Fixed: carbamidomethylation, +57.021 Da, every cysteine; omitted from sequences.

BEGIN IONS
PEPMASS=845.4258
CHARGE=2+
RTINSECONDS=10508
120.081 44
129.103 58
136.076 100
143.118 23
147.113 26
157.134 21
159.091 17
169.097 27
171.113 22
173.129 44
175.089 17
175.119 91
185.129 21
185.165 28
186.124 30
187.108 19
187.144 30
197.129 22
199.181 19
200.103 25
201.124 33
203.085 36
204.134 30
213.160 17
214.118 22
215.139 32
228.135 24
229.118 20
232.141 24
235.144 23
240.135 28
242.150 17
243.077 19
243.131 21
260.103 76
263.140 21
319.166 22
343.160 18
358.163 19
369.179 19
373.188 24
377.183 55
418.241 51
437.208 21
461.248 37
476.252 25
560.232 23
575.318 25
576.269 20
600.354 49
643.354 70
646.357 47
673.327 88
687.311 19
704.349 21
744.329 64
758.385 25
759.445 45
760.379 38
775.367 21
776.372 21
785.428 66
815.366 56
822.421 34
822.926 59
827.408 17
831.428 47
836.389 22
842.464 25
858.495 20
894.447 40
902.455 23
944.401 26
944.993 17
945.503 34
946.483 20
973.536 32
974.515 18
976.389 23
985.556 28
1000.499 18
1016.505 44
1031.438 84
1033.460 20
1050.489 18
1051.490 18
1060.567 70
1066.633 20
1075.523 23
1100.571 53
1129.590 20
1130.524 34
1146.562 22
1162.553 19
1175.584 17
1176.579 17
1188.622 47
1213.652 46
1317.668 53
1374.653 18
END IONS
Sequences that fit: {"GW[Oxidation]IEQSDVLATDLAR": "75%"}
Neutral mass: 1688.837 Da
Matched peaks:
ion	m/z
immonium W	159.09
y1	175.12
b2	260.10
b3	373.19
y5	575.32
y6	646.36
y7	759.45
y9	973.54
y10	1060.57
y11	1188.62
y12	1317.67

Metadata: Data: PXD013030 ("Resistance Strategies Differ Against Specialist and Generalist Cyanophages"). The sample: organism: Synechococcus; treatment: cyanophage infection. Proteins were proteolysed with trypsin. Precursors were fragmented using HCD; instrument: Q Exactive.